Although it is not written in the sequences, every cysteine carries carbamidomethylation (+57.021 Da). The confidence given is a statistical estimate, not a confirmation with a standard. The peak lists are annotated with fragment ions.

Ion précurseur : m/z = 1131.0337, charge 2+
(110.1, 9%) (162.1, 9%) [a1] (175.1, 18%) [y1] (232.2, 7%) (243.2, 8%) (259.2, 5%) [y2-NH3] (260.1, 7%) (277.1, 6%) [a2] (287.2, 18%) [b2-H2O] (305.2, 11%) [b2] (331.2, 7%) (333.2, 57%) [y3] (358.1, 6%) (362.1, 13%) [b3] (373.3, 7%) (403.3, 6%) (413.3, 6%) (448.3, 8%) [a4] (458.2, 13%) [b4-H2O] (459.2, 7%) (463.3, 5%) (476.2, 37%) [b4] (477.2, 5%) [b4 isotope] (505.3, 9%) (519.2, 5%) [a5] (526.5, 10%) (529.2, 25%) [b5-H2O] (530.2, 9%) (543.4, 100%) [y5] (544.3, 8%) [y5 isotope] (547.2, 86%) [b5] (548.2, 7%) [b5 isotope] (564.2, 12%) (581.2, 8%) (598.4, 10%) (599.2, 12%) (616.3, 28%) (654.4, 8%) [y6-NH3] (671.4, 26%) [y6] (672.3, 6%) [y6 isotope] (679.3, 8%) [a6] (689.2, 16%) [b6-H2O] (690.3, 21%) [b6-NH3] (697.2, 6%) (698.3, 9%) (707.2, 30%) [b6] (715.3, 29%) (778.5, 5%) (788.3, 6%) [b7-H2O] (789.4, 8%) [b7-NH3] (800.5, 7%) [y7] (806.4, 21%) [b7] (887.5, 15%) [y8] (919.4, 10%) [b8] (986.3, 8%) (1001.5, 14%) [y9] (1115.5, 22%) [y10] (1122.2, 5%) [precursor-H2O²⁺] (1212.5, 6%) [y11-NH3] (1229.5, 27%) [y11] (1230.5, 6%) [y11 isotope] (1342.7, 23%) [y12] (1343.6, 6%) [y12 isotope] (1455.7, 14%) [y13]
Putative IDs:
1. [Acetyl]-FDGNACVILNNNSEQPIGTR	possible, 55%
Measured neutral mass: 2260.053 Da

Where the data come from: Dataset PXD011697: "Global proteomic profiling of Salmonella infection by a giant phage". The origin of the sample is Salmonella phage SPN3US. Sample details: material: cells; medium: M9CA medium with glucose. Proteins were digested with trypsin. Acquisition instrument: Orbitrap Fusion Lumos. Low-resolution MS/MS; allow 0.5 m/z on fragment masses.